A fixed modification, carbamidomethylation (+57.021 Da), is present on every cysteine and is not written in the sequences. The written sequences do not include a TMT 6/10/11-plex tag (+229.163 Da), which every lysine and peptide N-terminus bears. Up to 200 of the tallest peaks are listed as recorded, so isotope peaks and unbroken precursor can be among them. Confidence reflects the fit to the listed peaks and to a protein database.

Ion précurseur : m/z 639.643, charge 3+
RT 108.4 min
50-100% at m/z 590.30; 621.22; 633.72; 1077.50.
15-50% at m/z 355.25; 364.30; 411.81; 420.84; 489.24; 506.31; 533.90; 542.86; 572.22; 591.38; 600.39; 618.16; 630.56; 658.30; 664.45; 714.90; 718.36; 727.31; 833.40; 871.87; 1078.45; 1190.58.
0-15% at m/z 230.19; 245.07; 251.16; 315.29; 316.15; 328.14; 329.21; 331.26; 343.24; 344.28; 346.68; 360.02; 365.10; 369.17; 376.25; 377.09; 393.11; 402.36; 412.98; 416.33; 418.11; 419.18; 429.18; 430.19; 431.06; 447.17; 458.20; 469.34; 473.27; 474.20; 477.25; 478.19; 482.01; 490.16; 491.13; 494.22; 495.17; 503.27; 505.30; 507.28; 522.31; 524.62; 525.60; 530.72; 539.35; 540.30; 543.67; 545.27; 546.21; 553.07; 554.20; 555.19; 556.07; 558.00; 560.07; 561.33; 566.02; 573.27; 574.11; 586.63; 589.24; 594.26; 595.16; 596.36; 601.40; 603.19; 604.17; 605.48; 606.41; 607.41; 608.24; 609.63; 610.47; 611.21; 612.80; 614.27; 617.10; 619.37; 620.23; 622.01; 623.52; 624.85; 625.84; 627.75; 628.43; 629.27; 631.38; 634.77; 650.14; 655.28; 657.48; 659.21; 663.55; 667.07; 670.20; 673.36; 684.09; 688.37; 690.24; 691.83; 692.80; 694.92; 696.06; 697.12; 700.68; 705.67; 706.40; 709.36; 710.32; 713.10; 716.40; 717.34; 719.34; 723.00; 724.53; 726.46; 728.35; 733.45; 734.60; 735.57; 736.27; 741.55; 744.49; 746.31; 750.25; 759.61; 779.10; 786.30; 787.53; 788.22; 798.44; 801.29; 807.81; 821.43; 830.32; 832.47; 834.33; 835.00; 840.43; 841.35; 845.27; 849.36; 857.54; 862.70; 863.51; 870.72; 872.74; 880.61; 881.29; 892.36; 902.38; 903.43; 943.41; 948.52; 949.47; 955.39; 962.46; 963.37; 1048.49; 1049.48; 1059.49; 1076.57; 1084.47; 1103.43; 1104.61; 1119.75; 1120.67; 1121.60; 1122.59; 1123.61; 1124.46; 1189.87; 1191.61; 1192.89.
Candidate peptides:
#1 LYPN(+0.98)DEDIHTANER: 98%
Mods: deamidation on N4; Molecular formula: C79[13C]4H126N21[15N]O30; Theoretical neutral mass: 1915.9115 Da; Backbone bonds with an ion: 11 of 13; Source protein: Argininosuccinate lyase (Asl, P20673); Taxon: Rattus norvegicus; Measured neutral mass: 1915.907 Da; Order not shown by the fragments: P3-N4, N12-E13
Fragment matches: 418.11: y3 +NER; 489.24: y4 +A; 590.30: y5 +T; 727.31: y6 +H; 364.30: y6++; 840.43: y7 +I; 420.84: y7++; 955.39: y8 +D; 478.19: y8++; 542.86: y9++ +E; 600.39: y10++ +D; 343.24: b1 +L; 506.31: b2 +Y; 718.36: b4 +PN(+0.98); 833.40: b5 +D; 962.46: b6 +E; 1077.50: b7 +D; 1190.58: b8 +I; 664.45: b9++ +H; 714.90: b10++ +T; 871.87: b13++ +ANE; 572.22: y5-H2O; 709.36: y6-H2O; 633.72: prec-H2O+++; 419.18: y3 13C; 490.16: y4 13C; 507.28: b2 13C; 591.38: y5 13C; 719.34: b4 13C; 728.35: y6 13C; 834.33: b5 13C; 841.35: y7 13C; 963.37: b6 13C; 1078.45: b7 13C; 1191.61: b8 13C

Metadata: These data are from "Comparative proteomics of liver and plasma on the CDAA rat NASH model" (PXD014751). The analysed material came from Rattus norvegicus. Sample conditions: strain: Han Wistar (RjHan:WI); time: 12 weeks on diet; diet: CDAA and CSAA animals mixed in one TMT plex. Proteolysis: trypsin. Instrument used: Orbitrap Fusion Lumos. Fragmentation used: CID. Low-resolution MS/MS; allow 0.5 m/z on fragment masses.